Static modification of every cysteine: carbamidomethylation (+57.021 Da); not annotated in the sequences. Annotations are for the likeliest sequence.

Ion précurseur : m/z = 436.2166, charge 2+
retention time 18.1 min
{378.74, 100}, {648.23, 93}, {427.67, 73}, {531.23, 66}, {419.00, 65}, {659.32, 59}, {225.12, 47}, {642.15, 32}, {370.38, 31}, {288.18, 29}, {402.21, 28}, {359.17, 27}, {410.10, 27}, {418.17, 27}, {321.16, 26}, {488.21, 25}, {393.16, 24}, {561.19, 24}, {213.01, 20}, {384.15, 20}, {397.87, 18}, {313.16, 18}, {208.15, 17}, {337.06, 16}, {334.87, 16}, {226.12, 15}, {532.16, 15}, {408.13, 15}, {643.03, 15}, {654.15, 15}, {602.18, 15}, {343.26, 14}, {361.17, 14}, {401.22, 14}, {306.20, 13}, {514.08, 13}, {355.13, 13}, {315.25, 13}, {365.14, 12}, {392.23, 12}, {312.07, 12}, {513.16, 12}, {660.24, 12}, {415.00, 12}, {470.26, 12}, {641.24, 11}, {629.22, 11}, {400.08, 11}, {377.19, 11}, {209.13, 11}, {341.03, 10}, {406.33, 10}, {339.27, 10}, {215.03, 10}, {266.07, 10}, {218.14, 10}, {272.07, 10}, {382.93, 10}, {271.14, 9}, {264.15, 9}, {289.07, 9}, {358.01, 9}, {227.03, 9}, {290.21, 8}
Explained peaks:
288.18  y2 +LR
402.21  y3 +N
531.23  y4 +E
659.32  y5 +Q
378.74  y6²⁺ +P
213.01  b2 +DP
341.03  b3 +Q
470.26  b4 +E
271.14  y2-NH3
313.16  a3
427.67  p-H2O²⁺
532.16  y4 isotope
660.24  y5 isotope
Candidate: DPQENLR
How sure: confident
Theoretical neutral mass: 870.4195 Da
Error: -1.0 ppm
Matched intensity: 33%
Bond coverage: 5 of 6
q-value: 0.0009
Species: Bacillus subtilis
Observed mass: 870.419 Da
Order not fixed by the main ion series: L6-R7

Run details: The material is from Bacillus subtilis subsp. subtilis NCIB 3610 = ATCC 6051 = DSM 10. Sample details: strain: NCIB 3610; material: pellicle biofilm cells; time: 28 h. The digesting enzyme was trypsin. Fragmented using HCD. Low-resolution MS/MS; allow 0.5 m/z on fragment masses.